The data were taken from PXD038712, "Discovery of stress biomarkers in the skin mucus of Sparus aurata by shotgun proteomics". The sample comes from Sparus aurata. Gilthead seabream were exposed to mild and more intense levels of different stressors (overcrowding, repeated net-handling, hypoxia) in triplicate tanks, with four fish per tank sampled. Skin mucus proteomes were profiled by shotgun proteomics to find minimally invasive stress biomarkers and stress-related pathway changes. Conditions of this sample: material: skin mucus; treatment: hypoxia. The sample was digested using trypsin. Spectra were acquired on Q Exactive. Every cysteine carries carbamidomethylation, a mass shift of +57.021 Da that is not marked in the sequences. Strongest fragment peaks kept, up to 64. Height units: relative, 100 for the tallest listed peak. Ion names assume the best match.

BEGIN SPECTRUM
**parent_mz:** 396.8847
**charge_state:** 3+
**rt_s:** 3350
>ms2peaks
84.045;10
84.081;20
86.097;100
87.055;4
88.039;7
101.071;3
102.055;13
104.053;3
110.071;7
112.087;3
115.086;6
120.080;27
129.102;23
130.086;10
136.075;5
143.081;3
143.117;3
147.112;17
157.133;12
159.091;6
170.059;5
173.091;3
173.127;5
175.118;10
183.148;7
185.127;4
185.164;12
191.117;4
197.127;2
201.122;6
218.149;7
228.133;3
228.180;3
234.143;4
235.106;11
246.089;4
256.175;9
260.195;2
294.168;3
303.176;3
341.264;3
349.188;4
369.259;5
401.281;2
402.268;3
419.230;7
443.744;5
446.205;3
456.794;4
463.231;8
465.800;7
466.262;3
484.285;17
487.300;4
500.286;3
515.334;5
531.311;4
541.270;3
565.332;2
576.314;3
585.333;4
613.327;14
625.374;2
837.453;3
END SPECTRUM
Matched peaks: 84.05 (immonium E-H2O) | 84.08 (immonium K-NH3) | 86.10 (immonium L/I) | 87.06 (immonium N) | 88.04 (immonium D) | 102.06 (immonium E) | 104.05 (immonium M) | 112.09 (immonium R-NH3) | 120.08 (b2-NH3^2) | 129.10 (y1-H2O) | 130.09 (y1-NH3) | 147.11 (y1) | 201.12 (y2-NH3) | 218.15 (y2) | 228.13 (int. LN) | 228.18 (a2) | 246.09 (int. NM) | 256.18 (b2) | 341.26 (a3) | 349.19 (y3) | 369.26 (b3) | 446.21 (y4-NH3) | 463.23 (y4) | 484.29 (b4) | 576.31 (y5) | 585.33 (a5) | 613.33 (b5)
Match: RVLDELNMAK - secure
Modifications: none | Molecular formula: C50H89N15O16S | Mass error: -0.8 ppm | Explained intensity: 65% | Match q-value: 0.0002